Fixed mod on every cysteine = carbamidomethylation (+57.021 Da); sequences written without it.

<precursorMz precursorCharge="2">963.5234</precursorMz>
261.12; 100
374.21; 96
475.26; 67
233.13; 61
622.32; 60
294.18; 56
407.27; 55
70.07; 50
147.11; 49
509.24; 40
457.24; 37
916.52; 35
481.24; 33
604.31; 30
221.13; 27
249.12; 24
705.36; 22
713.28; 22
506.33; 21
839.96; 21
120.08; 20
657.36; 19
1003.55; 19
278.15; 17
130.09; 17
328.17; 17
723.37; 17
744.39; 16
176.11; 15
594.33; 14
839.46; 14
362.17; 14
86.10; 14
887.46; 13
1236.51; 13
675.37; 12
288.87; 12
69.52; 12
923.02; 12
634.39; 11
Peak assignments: y1 147.11; y2 294.18; y3 407.27; y4 506.33; y5 634.39; y8 916.52; y9 1003.55; y15(2+) 839.46; b2 249.12; b4 509.24; b5 622.32; b6 723.37; y1-NH3 130.09; b3-H2O 328.17; b5-H2O 604.31; b6-H2O 705.36; a2 221.13; a4 481.24; a5 594.33; int. PY-CO 233.13; int. PY 261.12; int. TPY 362.17; int. PYL 374.21; int. TPYL 475.26; int. PYLTSL 675.37; immonium P 70.07; immonium L/I 86.10; immonium F 120.08; y15(2+) isotope 839.96
Putative peptide: FTPYLTSLSPGQQVLFK (prob. 99%)
Modified residues: none; Molecular formula: C92H140N20O25; Monoisotopic mass: 1925.0299 Da; Precursor error: +1.2 ppm; Intensity explained: 84%; Organism: Cryptococcus neoformans

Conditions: Species: Cryptococcus neoformans VNI. Sample conditions: strain: clinical isolate 2807 (VNI); material: cytoplasmic protein extract of yeast cells; medium: minimal medium. Protease used: trypsin. Spectra from Q Exactive HF.